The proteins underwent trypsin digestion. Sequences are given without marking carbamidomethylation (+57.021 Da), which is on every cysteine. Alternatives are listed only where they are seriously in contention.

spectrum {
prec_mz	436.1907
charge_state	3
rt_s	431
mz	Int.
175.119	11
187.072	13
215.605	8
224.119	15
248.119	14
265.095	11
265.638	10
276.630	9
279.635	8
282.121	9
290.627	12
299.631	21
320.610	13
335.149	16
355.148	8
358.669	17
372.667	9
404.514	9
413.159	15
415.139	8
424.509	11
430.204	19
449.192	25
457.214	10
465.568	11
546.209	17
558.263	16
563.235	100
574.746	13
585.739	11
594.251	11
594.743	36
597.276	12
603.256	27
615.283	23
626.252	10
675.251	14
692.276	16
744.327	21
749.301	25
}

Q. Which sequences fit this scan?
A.
#1 TGRDQGENNCR: confident

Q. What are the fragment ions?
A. 563.235 -> y4, 594.743 -> y10-NH3++, 603.256 -> y10++, 449.192 -> y3, 749.301 -> y6, 615.283 -> b6, 299.631 -> b6-NH3++, 744.327 -> b7, 430.204 -> b4, 546.209 -> y4-NH3, 692.276 -> y5, 335.149 -> y2, 558.263 -> b5, 675.251 -> y5-NH3, 574.746 -> y9++, 187.072 -> internal GE, 597.276 -> b6-H2O, 175.119 -> y1, 594.251 -> y10-H2O++, 457.214 -> internal GRDQ, 372.667 -> b7++, 282.121 -> y4++, 279.635 -> b5++, 215.605 -> b4++

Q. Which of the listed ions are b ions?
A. b4, b5, b6 and b7.